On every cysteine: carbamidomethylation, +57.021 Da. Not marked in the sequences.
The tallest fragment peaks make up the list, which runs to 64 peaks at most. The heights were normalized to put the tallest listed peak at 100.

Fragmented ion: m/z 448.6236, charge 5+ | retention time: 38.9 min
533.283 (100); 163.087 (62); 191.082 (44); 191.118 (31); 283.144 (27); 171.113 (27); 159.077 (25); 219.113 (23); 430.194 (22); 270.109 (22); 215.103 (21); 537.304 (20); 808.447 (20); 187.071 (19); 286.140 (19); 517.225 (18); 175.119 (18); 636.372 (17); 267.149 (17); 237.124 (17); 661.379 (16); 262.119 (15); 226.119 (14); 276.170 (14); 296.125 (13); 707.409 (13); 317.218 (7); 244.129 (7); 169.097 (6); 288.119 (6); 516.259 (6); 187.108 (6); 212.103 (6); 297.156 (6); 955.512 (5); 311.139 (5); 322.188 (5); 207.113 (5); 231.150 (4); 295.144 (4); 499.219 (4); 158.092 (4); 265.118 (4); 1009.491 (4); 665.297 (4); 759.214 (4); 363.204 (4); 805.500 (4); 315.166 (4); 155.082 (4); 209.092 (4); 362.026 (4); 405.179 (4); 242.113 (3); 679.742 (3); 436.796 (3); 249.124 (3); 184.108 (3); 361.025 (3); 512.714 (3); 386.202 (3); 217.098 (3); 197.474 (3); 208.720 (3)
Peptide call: DKADSFAVDATYFFKPNFR, 0.99
Formula: C105H147N25O30 | Calculated monoisotopic mass: 2238.0746 Da | Precursor mass error: +3.1 ppm | Share of listed intensity explained: 36% | Backbone bonds with an ion: 10 of 18 | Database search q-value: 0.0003 | Protein match: Major outer membrane protein OmpU (ompU, Q8GD13) | Protein positions: 280-298 | Taxon: Vibrio anguillarum | Neutral mass: 2238.082 Da | Order not fixed by the main ion series: D1-K2, F6-Y12, P16-N17
Fragment matches: 533.28 [y4] | 430.19 [b4] | 270.11 [internal DAT-H2O] | 808.45 [y6] | 286.14 [internal AVD] | 517.23 [b5] | 175.12 [y1] | 661.38 [y5] | 226.12 [b2-H2O] | 244.13 [b2] | 288.12 [internal DAT] | 516.26 [y4-NH3] | 297.16 [b3-H2O] | 955.51 [y7] | 322.19 [y2] | 499.22 [b5-H2O] | 158.09 [y1-NH3] | 315.17 [b3]

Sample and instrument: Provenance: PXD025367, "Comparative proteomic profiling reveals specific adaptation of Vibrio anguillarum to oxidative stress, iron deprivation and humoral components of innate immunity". Source species: Vibrio anguillarum. The enzyme used for digestion was trypsin. Instrument used: Q Exactive. Fragmentation used: HCD.